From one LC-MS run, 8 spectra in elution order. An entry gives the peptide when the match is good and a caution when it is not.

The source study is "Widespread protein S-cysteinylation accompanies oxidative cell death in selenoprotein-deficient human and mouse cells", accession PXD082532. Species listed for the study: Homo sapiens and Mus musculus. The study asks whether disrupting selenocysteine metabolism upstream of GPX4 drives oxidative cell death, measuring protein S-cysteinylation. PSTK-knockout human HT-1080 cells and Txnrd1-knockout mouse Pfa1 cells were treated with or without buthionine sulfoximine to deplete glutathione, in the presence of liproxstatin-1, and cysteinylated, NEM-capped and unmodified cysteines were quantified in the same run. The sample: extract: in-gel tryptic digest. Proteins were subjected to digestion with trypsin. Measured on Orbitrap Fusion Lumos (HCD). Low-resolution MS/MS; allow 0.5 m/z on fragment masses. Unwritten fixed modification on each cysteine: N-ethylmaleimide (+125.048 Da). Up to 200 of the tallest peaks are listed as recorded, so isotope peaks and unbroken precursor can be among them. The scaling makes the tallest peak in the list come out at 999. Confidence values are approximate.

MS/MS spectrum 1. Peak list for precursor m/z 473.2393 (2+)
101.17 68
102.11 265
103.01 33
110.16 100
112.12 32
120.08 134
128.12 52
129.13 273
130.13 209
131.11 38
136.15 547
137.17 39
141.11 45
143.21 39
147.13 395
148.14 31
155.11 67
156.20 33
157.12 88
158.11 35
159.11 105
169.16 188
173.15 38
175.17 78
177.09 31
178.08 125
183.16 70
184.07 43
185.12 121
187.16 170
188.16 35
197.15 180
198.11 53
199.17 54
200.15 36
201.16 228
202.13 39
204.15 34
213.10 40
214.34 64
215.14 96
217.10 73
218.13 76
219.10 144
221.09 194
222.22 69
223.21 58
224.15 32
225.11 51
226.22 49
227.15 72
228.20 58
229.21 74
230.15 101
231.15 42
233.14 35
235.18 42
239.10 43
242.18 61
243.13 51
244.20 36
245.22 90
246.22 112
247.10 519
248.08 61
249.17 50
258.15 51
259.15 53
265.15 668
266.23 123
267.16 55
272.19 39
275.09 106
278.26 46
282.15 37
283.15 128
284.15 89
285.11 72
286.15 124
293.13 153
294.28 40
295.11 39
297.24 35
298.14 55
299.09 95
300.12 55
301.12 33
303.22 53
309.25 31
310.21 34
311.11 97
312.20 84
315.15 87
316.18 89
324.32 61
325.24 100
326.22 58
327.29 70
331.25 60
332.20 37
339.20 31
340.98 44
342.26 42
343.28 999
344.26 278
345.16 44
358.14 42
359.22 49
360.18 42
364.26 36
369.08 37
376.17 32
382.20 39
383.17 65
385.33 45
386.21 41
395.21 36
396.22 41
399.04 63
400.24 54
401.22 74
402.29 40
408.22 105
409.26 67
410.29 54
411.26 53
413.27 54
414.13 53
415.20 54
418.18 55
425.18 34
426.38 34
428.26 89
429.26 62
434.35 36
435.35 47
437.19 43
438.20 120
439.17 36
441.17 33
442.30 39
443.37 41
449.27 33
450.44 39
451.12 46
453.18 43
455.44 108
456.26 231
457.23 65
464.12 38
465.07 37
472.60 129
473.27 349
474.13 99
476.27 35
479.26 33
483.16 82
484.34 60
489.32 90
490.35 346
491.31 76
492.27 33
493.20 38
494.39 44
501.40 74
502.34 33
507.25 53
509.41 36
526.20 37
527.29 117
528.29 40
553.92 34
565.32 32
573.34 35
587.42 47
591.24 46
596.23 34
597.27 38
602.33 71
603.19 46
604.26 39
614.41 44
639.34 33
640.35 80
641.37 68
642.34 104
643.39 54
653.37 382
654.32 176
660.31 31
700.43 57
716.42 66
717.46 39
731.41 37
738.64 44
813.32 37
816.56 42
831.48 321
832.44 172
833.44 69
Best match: [Acetyl]-SYYFPVK, probability 60%; alternatively another sequence or form, probability 40%
Observed mass: 944.464 Da
Identified fragments:
147.13 → y1 +K
246.22 → y2 +V
343.28 → y3 +P
490.35 → y4 +F
653.37 → y5 +Y
293.13 → b2 +[Acetyl]-SY
456.26 → b3 +Y
700.43 → b5 +FP
129.13 → y1-H2O
325.24 → y3-H2O
275.09 → b2-H2O
438.20 → b3-H2O
102.11 → a1
265.15 → a2
428.26 → a3
120.08 → Imm-F
136.15 → Imm-Y
439.17 → b3-H2O 13C
457.23 → b3 13C
491.31 → y4 13C
654.32 → y5 13C

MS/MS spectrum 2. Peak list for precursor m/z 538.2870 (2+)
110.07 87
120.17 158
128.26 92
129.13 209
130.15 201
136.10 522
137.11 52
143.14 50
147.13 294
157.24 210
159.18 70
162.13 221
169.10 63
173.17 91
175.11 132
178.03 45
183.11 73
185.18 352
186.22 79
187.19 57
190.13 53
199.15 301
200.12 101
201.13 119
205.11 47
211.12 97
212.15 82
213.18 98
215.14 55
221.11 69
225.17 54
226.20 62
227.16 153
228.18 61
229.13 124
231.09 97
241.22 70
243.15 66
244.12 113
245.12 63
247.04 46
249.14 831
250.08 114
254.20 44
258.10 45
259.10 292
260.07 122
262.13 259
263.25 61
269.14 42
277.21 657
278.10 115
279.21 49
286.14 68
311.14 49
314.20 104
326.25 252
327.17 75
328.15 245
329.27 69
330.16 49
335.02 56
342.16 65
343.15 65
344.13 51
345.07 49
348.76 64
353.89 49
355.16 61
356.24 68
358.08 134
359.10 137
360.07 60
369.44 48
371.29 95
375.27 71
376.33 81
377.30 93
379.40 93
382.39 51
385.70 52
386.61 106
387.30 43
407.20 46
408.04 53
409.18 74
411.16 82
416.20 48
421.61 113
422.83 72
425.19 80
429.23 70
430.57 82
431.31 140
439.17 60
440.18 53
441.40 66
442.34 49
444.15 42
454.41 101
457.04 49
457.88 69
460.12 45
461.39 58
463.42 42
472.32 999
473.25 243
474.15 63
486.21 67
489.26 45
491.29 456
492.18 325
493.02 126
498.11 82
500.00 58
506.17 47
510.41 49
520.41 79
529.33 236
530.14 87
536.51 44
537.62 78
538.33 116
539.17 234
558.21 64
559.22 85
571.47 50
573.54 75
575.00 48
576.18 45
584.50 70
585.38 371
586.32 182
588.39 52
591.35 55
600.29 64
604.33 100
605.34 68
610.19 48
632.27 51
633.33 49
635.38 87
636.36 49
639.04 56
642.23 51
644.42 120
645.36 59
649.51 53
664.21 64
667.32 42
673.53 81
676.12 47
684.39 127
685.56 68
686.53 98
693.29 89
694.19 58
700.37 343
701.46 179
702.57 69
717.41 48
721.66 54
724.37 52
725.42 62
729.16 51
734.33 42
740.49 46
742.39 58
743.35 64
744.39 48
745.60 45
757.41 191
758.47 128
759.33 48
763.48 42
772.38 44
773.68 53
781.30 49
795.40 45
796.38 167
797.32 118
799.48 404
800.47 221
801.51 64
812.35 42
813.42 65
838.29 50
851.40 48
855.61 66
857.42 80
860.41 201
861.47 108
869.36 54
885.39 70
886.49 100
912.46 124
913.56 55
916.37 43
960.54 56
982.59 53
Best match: [Delta:H(2)C(2)]-YSVDIPLDK, probability 60%; alternatively another sequence or form, probability 40%
Observed mass: 1074.559 Da
Identified fragments:
147.13 → y1 +K
262.13 → y2 +D
375.27 → y3 +L
472.32 → y4 +P
585.38 → y5 +I
700.37 → y6 +D
799.48 → y7 +V
886.49 → y8 +S
190.13 → b1 +[Delta:H(2)C(2)]-Y
277.21 → b2 +S
376.33 → b3 +V
491.29 → b4 +D
604.33 → b5 +I
129.13 → y1-H2O
244.12 → y2-H2O
259.10 → b2-H2O
162.13 → a1
249.14 → a2
529.33 → parent-H2O 2+
136.10 → Imm-Y
800.47 → y7 13C

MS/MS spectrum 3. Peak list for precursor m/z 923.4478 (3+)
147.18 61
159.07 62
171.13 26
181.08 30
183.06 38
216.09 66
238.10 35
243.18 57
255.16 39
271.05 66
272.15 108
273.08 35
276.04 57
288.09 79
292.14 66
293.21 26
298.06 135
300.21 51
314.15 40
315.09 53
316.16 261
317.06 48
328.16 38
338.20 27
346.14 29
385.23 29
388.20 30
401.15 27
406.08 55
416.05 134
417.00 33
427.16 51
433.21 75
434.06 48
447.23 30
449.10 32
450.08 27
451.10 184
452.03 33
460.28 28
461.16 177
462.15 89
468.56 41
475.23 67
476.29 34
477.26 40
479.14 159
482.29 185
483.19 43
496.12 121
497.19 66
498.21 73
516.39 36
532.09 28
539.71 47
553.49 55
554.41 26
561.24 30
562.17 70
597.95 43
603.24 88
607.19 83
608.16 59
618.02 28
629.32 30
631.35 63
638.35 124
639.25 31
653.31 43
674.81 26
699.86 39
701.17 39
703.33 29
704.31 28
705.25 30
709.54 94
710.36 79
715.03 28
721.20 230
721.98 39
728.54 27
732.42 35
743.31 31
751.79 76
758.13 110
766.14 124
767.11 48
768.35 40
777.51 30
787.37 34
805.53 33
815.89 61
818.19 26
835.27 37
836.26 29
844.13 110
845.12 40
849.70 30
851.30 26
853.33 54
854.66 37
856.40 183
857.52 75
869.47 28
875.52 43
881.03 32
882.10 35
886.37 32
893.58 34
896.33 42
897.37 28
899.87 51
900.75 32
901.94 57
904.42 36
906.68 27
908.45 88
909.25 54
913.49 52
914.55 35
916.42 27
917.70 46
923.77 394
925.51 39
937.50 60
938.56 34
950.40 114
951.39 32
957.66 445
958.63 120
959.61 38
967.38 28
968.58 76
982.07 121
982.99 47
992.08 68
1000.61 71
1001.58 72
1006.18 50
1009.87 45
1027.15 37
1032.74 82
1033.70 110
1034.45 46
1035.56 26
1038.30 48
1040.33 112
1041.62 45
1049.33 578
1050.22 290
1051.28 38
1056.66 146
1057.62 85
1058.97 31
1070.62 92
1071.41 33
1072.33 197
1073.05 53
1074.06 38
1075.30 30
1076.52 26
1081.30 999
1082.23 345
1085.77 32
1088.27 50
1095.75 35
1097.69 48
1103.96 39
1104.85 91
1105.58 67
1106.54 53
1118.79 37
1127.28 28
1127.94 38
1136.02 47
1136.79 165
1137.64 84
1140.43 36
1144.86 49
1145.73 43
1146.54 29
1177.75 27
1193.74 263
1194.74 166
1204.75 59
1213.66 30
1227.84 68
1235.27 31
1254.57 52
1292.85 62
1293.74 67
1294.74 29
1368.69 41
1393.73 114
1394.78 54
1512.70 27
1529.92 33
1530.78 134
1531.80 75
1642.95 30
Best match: CSYQPTM[Oxidation]EGVHTVHVTFAGVPIPR selected as M+1, probability 75%; alternatively CSYQ[Deamidated]PTM[Oxidation]EGVHTVHVTFAGVPIPR, probability 20%
Observed mass: 2767.322 Da (M+1 peak)
Identified fragments (best match):
272.15 → y2 +PR
385.23 → y3 +I
482.29 → y4 +P
638.35 → y6 +GV
709.54 → y7 +A
957.66 → y9 +TF
1056.66 → y10 +V
1193.74 → y11 +H
1393.73 → y13 +TV
1530.78 → y14 +H
766.14 → y14 2+
844.13 → y16 2+ +GV
908.45 → y17 2+ +E
982.07 → y18 2+ +M[Oxidation]
1032.74 → y19 2+ +T
721.20 → y20 3+ +P
316.16 → b2 +CS
479.14 → b3 +Y
607.19 → b4 +Q
298.06 → b2-H2O
461.16 → b3-H2O
451.10 → a3
856.40 → y8 or b14 2+
1081.30 → b8 or y20 2+
483.19 → y4 13C
639.25 → y6 13C
958.63 → y9 13C
1057.62 → y10 13C
1194.74 → y11 13C
1394.78 → y13 13C
1531.80 → y14 13C

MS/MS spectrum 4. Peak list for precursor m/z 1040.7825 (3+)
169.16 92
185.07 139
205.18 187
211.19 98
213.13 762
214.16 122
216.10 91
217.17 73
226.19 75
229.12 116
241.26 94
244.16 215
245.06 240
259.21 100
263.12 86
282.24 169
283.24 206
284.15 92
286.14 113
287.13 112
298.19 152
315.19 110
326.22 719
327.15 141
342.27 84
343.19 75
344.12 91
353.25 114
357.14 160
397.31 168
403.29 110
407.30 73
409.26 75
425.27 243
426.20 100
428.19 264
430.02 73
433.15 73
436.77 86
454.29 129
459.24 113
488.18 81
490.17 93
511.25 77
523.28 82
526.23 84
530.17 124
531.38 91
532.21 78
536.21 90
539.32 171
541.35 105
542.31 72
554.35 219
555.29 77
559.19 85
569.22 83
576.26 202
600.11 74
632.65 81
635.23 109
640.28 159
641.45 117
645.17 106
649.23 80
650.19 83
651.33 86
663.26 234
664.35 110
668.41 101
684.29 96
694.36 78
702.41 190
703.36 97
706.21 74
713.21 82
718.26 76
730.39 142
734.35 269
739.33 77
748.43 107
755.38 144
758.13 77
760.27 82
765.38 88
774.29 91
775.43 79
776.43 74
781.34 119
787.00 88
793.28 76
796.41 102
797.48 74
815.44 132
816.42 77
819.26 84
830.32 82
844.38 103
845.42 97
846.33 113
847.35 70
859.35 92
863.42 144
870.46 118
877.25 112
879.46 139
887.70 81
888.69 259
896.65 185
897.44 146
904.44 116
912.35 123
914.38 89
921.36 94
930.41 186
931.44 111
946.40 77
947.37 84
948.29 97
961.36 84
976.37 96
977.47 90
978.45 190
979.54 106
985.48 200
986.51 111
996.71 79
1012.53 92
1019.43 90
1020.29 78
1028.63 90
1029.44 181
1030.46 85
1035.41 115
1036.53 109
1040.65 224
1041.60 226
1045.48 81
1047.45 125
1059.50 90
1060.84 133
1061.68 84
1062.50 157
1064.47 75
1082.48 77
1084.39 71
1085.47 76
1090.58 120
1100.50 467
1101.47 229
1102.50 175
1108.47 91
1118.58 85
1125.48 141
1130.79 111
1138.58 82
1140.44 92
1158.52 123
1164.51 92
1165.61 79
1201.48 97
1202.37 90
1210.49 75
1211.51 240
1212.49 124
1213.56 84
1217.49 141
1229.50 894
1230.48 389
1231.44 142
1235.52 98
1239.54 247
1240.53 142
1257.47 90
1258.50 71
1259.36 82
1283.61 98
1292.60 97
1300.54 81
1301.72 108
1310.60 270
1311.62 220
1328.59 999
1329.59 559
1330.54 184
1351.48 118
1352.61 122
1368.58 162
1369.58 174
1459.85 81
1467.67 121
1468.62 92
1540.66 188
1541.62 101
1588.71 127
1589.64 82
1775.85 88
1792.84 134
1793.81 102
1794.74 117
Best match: APLATGEDDDDEVPDLVENFDEASKNEAN[Deamidated], probability 90%; alternatively APLATGEDDDDEVPDLVENFDEASKN[Deamidated]EAN, probability 10%
Precursor mass error: +1.3 ppm
Observed mass: 3119.326 Da
Identified fragments (best match):
205.18 → y2 +AN[Deamidated]
576.26 → y5 +KNE
663.26 → y6 +S
734.35 → y7 +A
863.42 → y8 +E
978.45 → y9 +D
1125.48 → y10 +F
1239.54 → y11 +N
1368.58 → y12 +E
1467.67 → y13 +V
1792.84 → y16 +PDL
946.40 → y17 2+ +V
169.16 → b2 +AP
282.24 → b3 +L
353.25 → b4 +A
454.29 → b5 +T
511.25 → b6 +G
640.28 → b7 +E
755.38 → b8 +D
870.46 → b9 +D
985.48 → b10 +D
1100.50 → b11 +D
1328.59 → b13 +EV
1540.66 → b15 +PD
846.33 → y8-NH3
961.36 → y9-NH3
1108.47 → y10-NH3
1082.48 → b11-H2O
1211.51 → b12-H2O
1310.60 → b13-H2O
1229.50 → b12 or b23 2+
664.35 → y6 13C
847.35 → y8-NH3 13C
979.54 → y9 13C
986.51 → b10 13C
1101.47 → b11 13C
1212.49 → b12-H2O 13C
1240.53 → y11 13C
1311.62 → b13-H2O 13C
1329.59 → b13 13C
1369.58 → y12 13C
1468.62 → y13 13C
1541.62 → b15 13C
1793.81 → y16 13C

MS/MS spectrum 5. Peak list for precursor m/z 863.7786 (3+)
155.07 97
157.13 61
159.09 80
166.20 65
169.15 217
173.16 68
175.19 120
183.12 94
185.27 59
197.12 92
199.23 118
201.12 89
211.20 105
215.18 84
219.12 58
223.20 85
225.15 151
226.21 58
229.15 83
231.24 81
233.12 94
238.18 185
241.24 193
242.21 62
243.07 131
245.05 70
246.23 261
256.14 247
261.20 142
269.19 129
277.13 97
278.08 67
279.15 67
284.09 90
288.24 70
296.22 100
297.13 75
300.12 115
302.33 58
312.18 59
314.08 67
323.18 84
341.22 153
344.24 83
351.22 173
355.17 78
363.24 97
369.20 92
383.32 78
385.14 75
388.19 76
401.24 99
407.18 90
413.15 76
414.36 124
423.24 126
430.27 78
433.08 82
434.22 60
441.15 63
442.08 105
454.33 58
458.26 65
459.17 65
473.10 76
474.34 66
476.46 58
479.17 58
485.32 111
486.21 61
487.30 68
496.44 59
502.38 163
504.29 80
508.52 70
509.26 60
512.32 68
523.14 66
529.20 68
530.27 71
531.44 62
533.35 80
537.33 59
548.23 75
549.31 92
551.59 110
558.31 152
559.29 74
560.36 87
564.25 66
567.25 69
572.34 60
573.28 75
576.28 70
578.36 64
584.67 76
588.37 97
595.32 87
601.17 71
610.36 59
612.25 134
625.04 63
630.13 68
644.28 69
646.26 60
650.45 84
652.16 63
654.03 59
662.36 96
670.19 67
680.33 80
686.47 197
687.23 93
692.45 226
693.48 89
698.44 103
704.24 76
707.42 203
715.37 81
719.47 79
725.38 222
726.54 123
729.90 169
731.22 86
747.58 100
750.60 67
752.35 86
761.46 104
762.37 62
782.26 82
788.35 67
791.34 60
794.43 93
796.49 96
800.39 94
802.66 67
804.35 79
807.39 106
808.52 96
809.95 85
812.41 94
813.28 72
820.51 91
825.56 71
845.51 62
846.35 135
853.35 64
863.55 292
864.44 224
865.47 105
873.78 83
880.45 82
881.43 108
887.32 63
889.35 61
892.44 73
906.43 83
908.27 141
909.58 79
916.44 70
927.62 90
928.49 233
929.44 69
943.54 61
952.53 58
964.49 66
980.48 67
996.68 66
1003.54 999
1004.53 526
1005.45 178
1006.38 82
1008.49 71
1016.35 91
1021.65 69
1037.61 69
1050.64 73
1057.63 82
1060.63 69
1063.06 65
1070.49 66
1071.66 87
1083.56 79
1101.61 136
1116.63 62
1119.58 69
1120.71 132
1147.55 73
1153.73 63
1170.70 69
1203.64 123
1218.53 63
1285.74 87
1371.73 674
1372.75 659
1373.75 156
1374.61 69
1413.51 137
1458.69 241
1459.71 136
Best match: [Acetyl]-VTASGPGLSSYGVPASLPVDFAIDAR, probability 80%; alternatively another sequence or form, probability 20%
Observed mass: 2588.314 Da
Identified fragments:
175.19 → y1 +R
246.23 → y2 +A
692.45 → y6
807.39 → y7 +D
906.43 → y8 +V
1003.54 → y9 +P
1116.63 → y10 +L
1203.64 → y11 +S
1371.73 → y13 +PA
686.47 → y13 2+
243.07 → b2 +[Acetyl]-VT
401.24 → b4 +AS
458.26 → b5 +G
612.25 → b7 +PG
725.38 → b8 +L
812.41 → b9 +S
1119.58 → b12 +SYG
1218.53 → b13 +V
157.13 → y1-H2O
229.15 → y2-NH3
225.15 → b2-H2O
296.22 → b3-H2O
537.33 → b6-H2O
707.42 → b8-H2O
881.43 → b10-H2O
215.18 → a2
693.48 → y6 13C
726.54 → b8 13C
1004.53 → y9 13C
1372.75 → y13 13C

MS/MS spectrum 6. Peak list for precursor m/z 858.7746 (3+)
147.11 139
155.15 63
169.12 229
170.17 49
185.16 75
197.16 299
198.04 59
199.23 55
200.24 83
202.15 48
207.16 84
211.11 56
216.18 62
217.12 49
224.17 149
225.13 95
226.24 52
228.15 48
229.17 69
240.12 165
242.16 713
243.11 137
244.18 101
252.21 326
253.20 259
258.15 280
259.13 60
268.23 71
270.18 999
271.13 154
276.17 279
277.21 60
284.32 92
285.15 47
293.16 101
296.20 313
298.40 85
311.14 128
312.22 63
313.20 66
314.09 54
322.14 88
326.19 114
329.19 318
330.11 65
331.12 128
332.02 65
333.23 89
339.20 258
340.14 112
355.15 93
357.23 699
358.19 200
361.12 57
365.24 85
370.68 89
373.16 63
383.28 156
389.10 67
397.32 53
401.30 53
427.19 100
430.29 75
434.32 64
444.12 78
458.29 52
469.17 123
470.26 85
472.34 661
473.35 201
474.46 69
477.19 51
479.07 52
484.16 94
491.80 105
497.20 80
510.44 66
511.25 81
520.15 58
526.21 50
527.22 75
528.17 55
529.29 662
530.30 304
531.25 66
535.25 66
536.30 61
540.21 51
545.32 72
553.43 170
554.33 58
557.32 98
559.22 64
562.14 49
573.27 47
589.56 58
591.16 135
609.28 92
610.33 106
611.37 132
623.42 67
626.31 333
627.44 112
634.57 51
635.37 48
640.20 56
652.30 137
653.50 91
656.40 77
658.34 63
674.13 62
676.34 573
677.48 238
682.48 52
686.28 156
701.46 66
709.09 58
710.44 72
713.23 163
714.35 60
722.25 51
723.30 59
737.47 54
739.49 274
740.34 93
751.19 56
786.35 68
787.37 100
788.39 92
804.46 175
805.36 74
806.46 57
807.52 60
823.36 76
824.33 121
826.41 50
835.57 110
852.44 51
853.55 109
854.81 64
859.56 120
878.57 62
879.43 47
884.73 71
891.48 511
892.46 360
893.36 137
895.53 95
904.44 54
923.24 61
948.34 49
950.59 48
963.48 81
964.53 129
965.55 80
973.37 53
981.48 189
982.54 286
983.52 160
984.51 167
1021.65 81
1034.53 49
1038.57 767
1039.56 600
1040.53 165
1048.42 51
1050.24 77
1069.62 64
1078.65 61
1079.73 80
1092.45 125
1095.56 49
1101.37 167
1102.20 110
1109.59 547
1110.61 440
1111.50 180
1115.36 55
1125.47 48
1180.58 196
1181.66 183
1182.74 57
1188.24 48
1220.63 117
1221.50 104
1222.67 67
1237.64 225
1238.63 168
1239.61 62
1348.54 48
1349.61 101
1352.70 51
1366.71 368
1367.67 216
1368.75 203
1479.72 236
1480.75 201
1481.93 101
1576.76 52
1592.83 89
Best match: [Acetyl]-NLSPVVSNELLEQAFSQFGPVEK, probability 55%; alternatively another sequence or form, probability 45%
Observed mass: 2573.302 Da
Identified fragments:
147.11 → y1 +K
276.17 → y2 +E
472.34 → y4 +PV
529.29 → y5 +G
676.34 → y6 +F
804.46 → y7 +Q
891.48 → y8 +S
1038.57 → y9 +F
1109.59 → y10 +A
1237.64 → y11 +Q
1366.71 → y12 +E
1479.72 → y13 +L
1592.83 → y14 +L
270.18 → b2 +[Acetyl]-NL
357.23 → b3 +S
553.43 → b5 +PV
652.30 → b6 +V
739.49 → b7 +S
853.55 → b8 +N
982.54 → b9 +E
1095.56 → b10 +L
258.15 → y2-H2O
1220.63 → y11-NH3
252.21 → b2-H2O
964.53 → b9-H2O
242.16 → a2
329.19 → a3
473.35 → y4 13C
530.30 → y5 13C
554.33 → b5 13C
677.48 → y6 13C
805.36 → y7 13C
892.46 → y8 13C
965.55 → b9-H2O 13C
983.52 → b9 13C
1039.56 → y9 13C
1110.61 → y10 13C
1221.50 → y11-NH3 13C
1238.63 → y11 13C
1367.67 → y12 13C
1480.75 → y13 13C

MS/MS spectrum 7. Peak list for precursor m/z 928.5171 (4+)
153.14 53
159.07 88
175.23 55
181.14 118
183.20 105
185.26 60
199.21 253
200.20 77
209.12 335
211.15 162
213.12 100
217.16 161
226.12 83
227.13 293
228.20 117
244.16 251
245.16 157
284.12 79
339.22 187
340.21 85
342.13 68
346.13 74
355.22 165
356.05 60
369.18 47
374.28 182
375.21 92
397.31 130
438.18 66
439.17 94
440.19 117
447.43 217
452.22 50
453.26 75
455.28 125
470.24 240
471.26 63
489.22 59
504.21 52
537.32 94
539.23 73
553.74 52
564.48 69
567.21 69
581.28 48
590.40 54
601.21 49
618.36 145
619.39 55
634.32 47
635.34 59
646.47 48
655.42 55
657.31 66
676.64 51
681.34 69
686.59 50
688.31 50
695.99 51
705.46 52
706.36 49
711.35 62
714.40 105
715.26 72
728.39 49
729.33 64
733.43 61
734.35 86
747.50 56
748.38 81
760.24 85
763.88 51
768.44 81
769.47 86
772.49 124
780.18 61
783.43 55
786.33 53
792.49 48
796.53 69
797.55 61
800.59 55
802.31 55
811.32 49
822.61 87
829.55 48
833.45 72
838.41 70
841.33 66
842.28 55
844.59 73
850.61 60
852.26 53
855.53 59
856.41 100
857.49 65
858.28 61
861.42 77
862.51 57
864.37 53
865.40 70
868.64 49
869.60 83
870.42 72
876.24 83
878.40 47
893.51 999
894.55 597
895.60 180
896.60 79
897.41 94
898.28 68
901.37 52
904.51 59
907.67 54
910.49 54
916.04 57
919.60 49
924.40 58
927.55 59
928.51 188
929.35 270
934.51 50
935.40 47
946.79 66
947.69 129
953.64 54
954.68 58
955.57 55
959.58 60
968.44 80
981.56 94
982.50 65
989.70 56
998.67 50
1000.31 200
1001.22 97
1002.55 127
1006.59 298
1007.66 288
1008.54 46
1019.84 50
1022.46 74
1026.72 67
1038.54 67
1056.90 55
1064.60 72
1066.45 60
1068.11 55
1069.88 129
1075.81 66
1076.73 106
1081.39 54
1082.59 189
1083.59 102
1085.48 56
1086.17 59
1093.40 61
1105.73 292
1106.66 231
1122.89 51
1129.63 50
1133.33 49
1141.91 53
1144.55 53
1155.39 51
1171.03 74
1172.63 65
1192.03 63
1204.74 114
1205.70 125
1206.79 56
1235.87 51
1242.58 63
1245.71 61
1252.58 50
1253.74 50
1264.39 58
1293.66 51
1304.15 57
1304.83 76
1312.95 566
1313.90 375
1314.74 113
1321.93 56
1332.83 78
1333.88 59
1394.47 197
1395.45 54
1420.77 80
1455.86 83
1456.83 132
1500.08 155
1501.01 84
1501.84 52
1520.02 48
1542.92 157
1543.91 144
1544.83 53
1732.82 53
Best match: [Acetyl]-LAQDPFPLYPGEVLEKDITPLQVVLPNTALHLK, probability 85%; alternatively another sequence or form, probability 15%
Precursor mass error: +1.6 ppm
Observed mass: 3710.039 Da
Identified fragments:
397.31 → y3 +HLK
581.28 → y5 +AL
796.53 → y7 +NT
893.51 → y8 +P
447.43 → y8 2+
1006.59 → y9 +L
1105.73 → y10 +V
1204.74 → y11 +V
1332.83 → y12 +Q
1542.92 → y14 +PL
822.61 → y15 2+ +T
748.38 → y20 3+
1312.95 → y24 2+
1394.47 → y25 2+ +Y
227.13 → b2 +[Acetyl]-LA
355.22 → b3 +Q
470.24 → b4 +D
567.21 → b5 +P
714.40 → b6 +F
811.32 → b7 +P
209.12 → b2-H2O
452.22 → b4-H2O
199.21 → a2 or y3 2+
471.26 → b4 13C
894.55 → y8 13C
1106.66 → y10 13C
1333.88 → y12 13C
1543.91 → y14 13C

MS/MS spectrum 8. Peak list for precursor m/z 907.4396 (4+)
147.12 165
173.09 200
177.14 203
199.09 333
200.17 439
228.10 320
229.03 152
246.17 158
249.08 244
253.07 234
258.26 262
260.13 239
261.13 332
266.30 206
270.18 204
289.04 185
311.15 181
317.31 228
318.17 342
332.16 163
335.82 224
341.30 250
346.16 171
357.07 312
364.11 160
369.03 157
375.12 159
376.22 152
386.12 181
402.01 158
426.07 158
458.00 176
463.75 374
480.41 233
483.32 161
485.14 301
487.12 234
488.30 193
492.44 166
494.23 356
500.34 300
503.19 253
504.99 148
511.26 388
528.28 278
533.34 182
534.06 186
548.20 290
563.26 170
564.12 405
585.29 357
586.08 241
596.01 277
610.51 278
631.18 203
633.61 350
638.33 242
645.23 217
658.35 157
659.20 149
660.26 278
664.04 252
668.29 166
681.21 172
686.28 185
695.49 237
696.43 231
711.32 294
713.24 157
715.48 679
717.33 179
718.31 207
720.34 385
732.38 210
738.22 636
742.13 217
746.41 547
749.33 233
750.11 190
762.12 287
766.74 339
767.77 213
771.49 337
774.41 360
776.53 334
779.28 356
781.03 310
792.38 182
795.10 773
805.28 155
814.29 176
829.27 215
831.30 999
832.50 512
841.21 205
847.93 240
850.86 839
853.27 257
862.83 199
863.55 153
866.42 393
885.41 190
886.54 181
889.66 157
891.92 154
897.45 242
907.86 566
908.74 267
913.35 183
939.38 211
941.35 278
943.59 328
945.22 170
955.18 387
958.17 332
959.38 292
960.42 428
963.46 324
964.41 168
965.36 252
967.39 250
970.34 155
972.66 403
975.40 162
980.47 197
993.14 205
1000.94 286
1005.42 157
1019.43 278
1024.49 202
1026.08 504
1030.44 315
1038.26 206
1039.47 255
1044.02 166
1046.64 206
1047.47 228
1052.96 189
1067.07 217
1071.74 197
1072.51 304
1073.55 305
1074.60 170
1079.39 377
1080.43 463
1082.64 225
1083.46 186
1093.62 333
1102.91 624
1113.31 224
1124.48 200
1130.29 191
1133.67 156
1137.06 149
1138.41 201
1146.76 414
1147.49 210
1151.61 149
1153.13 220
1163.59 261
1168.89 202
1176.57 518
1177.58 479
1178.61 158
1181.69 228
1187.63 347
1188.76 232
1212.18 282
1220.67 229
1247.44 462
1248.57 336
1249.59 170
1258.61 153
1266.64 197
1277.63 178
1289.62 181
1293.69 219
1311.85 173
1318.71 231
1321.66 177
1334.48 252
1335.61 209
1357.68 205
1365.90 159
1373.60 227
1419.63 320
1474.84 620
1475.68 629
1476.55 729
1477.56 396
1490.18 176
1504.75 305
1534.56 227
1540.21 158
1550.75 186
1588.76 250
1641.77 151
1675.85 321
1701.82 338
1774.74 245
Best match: KLDTNSDGQLDFSEFLNLIGGLAMACHDSFLK selected as M+2, probability 60%; alternatively KLDTNSDGQLDFSEFLN[Deamidated]LIGGLAMACHDSFLK selected as M+1, probability 40%
Observed mass: 3625.729 Da (M+2 peak)
Identified fragments (best match):
147.12 → y1 +K
260.13 → y2 +L
494.23 → y4 +SF
746.41 → y6 +HD
1176.57 → y9 +MAC
1247.44 → y10 +A
1474.84 → y13 +GGL
1038.26 → y18 2+
1102.91 → y19 2+ +E
357.07 → b3 +KLD
774.41 → b7
831.30 → b8 +G
480.41 → b9 2+ +Q
1072.51 → b10 +L
1187.63 → b11 +D
1550.75 → b14 +FSE
1019.43 → b18 2+
1177.58 → y9 13C
1188.76 → b11 13C
1248.57 → y10 13C
1475.68 → y13 13C